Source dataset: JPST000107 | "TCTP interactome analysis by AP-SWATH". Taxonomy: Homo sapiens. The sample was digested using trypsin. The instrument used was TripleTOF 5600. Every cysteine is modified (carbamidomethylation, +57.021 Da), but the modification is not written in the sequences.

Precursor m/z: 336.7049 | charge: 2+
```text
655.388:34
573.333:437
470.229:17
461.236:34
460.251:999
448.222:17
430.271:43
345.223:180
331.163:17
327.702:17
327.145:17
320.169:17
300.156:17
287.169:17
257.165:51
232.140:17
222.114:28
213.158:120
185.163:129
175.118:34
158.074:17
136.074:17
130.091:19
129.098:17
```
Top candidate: VIQGAGK, weak, 60%
Interpreted peaks:
460.251  y5
573.333  y6
185.163  a2
213.158  b2
222.114  y5-NH3++
287.169  y6++
327.702  precursor-H2O++